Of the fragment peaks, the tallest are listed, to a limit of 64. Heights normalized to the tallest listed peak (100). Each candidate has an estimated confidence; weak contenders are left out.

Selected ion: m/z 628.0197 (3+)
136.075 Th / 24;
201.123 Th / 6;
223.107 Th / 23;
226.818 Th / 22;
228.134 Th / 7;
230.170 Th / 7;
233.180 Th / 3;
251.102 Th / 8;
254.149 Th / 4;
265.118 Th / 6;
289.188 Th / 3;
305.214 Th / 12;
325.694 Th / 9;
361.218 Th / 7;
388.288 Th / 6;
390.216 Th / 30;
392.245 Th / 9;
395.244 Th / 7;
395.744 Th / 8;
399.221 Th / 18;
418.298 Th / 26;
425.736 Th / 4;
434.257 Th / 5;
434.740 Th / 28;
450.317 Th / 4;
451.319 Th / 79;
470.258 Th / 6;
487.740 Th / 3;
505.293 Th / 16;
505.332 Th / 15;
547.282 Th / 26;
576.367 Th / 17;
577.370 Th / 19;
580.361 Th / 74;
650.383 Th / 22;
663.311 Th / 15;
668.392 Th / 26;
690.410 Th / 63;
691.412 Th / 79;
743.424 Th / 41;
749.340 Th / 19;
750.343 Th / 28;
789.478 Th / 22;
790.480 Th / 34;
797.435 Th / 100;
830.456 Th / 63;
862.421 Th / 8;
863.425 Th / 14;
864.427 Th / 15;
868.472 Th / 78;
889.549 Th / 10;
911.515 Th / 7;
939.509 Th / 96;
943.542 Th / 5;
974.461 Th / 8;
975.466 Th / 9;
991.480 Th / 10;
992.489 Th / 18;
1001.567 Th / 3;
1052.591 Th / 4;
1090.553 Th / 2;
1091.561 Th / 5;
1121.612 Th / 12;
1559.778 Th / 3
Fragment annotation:
- y1 +K[+304.2071], 451.319
- y2 +E, 580.361
- y3 +Y, 743.424
- y4 +S, 830.456
- y5 +I, 943.542
- b1 +[+304.2071]-L, 418.298
- b3 +YS, 668.392
- b4 +E, 797.435
- b5 +A, 868.472
- b6 +A, 939.509
- b7 +I, 1052.591
- b3-H2O, 650.383
- b8-H2O, 1121.612
- a6, 911.515
- int. IS, 201.123
- int. YS-CO, 223.107
- int. YS, 251.102
- Imm-Y, 136.075
- intact tag, 305.214
Candidate sequences:
* [+304.2071]-LYSEAAISYEK[+304.2071] (98%)
Chemical formula: C74[13C]14H138N14[15N]4O26
Monoisotopic mass: 1881.0381 Da
Precursor mass error: -0.4 ppm
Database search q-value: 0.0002
From protein: Uncharacterized protein (Bd3776, Q6MGY9)
Residues: 90-100
Organism: Bdellovibrio bacteriovorus
Precursor neutral mass: 1881.037 Da
Order not shown by the fragments: Y2-S3

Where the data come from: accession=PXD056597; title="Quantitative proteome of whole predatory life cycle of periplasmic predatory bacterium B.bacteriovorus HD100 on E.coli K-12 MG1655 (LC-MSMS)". The biological source of the sample is Bdellovibrio bacteriovorus HD100. Experimental condition: strain: HD100 and K-12 MG1655; material: cell pellet; genotype: wild type; medium: Ca/HEPES buffer. Protease for the digest: trypsin. MS used: Orbitrap Fusion Lumos.